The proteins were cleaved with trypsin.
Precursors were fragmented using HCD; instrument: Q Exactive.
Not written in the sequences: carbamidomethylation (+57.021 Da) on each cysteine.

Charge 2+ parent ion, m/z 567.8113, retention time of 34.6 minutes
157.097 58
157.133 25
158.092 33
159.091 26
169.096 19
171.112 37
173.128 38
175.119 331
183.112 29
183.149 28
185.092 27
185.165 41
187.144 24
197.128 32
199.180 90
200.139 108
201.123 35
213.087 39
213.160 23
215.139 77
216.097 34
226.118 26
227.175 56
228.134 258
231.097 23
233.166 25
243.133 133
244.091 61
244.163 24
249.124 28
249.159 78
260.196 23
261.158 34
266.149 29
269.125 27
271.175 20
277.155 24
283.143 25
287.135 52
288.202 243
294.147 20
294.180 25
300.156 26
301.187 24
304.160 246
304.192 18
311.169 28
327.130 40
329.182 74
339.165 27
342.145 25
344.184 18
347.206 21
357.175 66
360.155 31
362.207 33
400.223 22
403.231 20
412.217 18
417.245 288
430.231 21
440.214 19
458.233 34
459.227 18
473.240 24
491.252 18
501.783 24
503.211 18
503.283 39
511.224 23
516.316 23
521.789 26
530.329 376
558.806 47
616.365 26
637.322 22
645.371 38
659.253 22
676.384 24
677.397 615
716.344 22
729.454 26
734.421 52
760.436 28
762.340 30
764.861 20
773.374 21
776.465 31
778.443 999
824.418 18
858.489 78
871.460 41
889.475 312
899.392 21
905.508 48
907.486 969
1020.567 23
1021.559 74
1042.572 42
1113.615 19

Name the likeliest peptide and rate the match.
GGIETFLIER
Estimated confidence: 99%

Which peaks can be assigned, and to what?
- 175.12: y1
- 304.16: y2
- 417.25: y3
- 530.33: y4
- 677.40: y5
- 778.44: y6
- 907.49: y7
- 1020.57: y8
- 228.13: b3
- 357.18: b4
- 158.09: y1-NH3
- 287.14: y2-NH3
- 400.22: y3-NH3
- 760.44: y6-H2O
- 889.48: y7-H2O
- 501.78: y8-H2O²⁺
- 339.17: b4-H2O
- 440.21: b5-H2O
- 200.14: a3
- 329.18: a4
- 558.81: prec-H2O²⁺
- 171.11: GI internal
- 199.18: LI-CO internal
- 213.09: ET-H2O internal
- 215.14: IE-CO internal
- 227.18: LI internal
- 231.10: ET internal
- 233.17: FL-CO internal
- 243.13: IE internal
- 249.12: TF internal
- 261.16: FL internal
- 300.16: GIE internal
- 344.18: IET internal
- 362.21: TFL internal
- 491.25: IETF internal
- 503.28: FLIE internal
Looks chimeric with: GVNGTCAHEFIIDLR (3+, m/z 567.95): b2 157.10, y2 288.20, y3 403.23, y4 516.32, y6 776.47, y7 905.51, y8 1042.57